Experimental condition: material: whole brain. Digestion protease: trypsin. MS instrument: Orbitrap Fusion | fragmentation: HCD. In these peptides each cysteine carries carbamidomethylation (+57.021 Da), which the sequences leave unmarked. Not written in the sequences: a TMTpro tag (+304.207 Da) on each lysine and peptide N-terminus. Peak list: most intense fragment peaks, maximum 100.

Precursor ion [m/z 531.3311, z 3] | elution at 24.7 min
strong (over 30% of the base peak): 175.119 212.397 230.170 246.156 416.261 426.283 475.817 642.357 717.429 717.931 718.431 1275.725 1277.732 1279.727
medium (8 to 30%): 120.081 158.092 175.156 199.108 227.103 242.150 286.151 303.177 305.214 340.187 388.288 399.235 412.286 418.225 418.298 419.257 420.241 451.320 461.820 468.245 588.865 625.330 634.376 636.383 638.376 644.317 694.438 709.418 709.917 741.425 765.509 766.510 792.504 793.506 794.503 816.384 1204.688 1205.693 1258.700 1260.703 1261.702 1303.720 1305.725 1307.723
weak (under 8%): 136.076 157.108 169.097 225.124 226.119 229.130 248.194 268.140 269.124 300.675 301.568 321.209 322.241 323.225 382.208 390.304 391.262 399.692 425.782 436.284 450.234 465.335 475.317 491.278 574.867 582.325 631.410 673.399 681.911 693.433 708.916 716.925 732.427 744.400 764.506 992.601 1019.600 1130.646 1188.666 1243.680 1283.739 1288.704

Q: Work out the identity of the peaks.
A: 175.119 [y1] | 416.261 [y3] | 642.357 [y5] | 426.283 [b2(2+)] | 475.817 [b3(2+)] | 305.214 [tag ion] | 419.257 [b1] | 588.865 [b5(2+)] | 158.092 [y1-NH3] | 625.330 [y5-NH3] | 741.425 [y6] | 286.151 [y2-NH3] | 303.177 [y2] | 340.187 [int(PEL)] | 399.235 [y3-NH3] | 468.245 [int(PELQ)] | 157.108 [y1-H2O] | 391.262 [a1]

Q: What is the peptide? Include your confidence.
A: NKVPELQR (confidence 99%)

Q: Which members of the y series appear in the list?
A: y1, y2, y3, y5 and y6.

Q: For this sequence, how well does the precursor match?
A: Calculated m/z 531.3307 implies an error of +0.8 ppm.

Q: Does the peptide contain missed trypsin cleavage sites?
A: 1, on the C-terminal side of K2.

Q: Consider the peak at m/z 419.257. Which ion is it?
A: m/z 419.257: b1, the first residue (N), charge 1+.